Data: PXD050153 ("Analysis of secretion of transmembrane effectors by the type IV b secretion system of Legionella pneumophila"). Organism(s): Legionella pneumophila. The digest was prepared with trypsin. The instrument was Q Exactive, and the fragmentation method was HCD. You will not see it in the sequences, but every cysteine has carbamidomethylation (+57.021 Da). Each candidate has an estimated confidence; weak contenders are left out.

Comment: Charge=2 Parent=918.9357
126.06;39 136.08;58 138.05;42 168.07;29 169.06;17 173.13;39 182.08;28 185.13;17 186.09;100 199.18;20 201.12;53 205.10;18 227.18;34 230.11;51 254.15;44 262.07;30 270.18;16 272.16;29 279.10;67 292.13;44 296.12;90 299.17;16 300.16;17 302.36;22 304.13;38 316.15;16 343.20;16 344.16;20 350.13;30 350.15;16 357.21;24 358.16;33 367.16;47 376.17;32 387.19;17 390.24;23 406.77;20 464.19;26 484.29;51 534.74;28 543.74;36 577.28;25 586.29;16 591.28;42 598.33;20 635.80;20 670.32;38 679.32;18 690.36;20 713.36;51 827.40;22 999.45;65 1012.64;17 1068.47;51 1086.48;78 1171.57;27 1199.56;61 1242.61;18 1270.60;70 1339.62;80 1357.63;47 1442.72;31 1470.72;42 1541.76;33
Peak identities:
182.08 → y1 +Y
296.12 → y2 +N
367.16 → y3 +A
484.29 → b4
598.33 → b5 +N
713.36 → b6 +D
827.40 → b7 +N
999.45 → b9 +GD
1086.48 → b10 +S
543.74 → b10++
1199.56 → b11 +I
1270.60 → b12 +A
635.80 → b12++
1357.63 → b13 +S
679.32 → b13++
1470.72 → b14 +I
1541.76 → b15 +A
279.10 → y2-NH3
350.13 → y3-NH3
1068.47 → b10-H2O
534.74 → b10-H2O++
591.28 → b11-H2O++
1339.62 → b13-H2O
670.32 → b13-H2O++
1171.57 → a11
1242.61 → a12
1442.72 → a14
173.13 → internal SI-CO
185.13 → internal IA
186.09 → internal AN
201.12 → internal SI
254.15 → internal SIA-H2O
272.16 → internal SIA
299.17 → internal IAN
316.15 → internal DSI
343.20 → internal ASIA
387.19 → internal DSIA
136.08 → immonium Y
Hits:
#1 RDLVNDNGDSIASIANY, probability 0.90
Mods: none
Formula: C76H121N23O30
Calculated monoisotopic mass: 1835.8650 Da
Precursor error: -4.4 ppm
Bonds covered: 12 of 16
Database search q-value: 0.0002
Observed mass: 1835.857 Da
Cleavage: one end was not made by the enzyme